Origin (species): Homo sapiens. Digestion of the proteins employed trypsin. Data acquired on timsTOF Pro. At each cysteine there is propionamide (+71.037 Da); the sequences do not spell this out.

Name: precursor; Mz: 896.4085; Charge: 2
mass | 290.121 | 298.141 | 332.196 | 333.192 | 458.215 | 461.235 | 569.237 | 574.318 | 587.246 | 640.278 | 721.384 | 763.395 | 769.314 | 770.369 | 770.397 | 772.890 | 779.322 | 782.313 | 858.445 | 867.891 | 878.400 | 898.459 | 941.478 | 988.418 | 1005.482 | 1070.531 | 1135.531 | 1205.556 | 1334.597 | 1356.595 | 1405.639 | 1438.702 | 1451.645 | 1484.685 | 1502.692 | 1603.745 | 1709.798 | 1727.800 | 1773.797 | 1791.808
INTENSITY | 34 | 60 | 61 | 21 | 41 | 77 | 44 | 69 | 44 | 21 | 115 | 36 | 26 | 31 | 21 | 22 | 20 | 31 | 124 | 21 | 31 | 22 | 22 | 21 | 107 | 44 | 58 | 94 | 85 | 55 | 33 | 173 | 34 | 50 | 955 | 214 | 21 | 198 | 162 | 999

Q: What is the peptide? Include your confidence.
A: GMTPAEAEM(+15.99)HFLENAK
Confidence: high, 99%

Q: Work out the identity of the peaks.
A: 290.121 [b3] | 298.141 [internal PAE] | 332.196 [y3] | 461.235 [y4] | 569.237 [b6-H2O] | 574.318 [y5] | 587.246 [b6] | 640.278 [b7-H2O] | 721.384 [y6] | 769.314 [b8-H2O] | 779.322 [b14-NH3^2+] | 858.445 [y7] | 867.891 [y15^2+] | 941.478 [y8-CH4SO] | 1005.482 [y8] | 1070.531 [y9-CH4SO] | 1205.556 [y10] | 1334.597 [y11] | 1405.639 [y12] | 1438.702 [y13-CH4SO] | 1484.685 [y13-H2O] | 1502.692 [y13] | 1603.745 [y14] | 1791.808 [p]

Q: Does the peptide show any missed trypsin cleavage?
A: Zero missed sites.